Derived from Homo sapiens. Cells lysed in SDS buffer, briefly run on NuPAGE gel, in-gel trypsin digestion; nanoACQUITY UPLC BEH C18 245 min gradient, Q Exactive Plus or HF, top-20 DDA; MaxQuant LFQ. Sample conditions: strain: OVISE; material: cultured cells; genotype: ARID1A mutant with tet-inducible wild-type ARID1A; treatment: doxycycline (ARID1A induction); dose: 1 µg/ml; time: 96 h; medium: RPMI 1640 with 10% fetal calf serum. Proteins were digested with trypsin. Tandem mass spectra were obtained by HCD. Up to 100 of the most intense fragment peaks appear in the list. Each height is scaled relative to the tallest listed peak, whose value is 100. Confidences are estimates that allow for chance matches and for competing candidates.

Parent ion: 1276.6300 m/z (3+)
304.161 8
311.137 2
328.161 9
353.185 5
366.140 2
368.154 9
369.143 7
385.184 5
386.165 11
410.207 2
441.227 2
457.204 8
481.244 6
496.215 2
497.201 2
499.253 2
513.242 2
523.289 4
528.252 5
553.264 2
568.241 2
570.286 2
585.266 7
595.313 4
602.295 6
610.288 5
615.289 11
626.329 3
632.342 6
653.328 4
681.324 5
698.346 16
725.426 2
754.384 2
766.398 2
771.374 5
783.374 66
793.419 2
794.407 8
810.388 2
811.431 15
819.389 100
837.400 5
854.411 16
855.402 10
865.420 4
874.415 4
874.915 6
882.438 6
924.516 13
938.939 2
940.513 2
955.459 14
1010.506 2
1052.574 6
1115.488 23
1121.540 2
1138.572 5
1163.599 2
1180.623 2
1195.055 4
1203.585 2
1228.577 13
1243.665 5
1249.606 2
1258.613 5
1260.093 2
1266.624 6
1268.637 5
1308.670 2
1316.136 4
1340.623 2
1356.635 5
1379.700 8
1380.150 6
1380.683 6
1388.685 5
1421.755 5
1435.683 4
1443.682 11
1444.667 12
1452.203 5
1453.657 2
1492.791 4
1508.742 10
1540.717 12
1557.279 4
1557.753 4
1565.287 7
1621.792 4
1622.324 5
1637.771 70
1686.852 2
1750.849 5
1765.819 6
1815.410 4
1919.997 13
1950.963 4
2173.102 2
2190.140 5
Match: AQQEQLLLQKQLQQQQQQPPSQLC[Carbamidomethyl]TAPASSHER selected as M+1
Posterior probability: 0.80
Measured neutral mass: 3826.868 Da (M+1 peak)
Assigned peaks:
y2 304.16
b3-NH3 311.14
b3 328.16
int. QQE-H2O 368.15
int. QQQ 385.18
int. QQE 386.17
int. QPPS 410.21
b4 457.20
int. QEQL 499.25
int. QQQQ 513.24
int. PPSQL 523.29
y4 528.25
b5-NH3 568.24
b5 585.27
y5 615.29
b6-NH3 681.32
b6 698.35
y7 783.37
b7-H2O 793.42
b7-NH3 794.41
y15-H2O++ 810.39
b7 811.43
y15++ 819.39
y8 854.41
y16-H2O++ 874.42
y16-H2O++ 13C 874.92
b8 924.52
y17-NH3++ 938.94
y9 955.46
b9 1052.57
y10 1115.49
y21-NH3++ 1195.06
y11 1228.58
y22++ 1260.09
y12 1356.64
y25++ 1452.20
y26++ 1508.74
y14 1540.72
y27++ 1565.29
y15 1637.77
y16 1765.82
b18 2190.14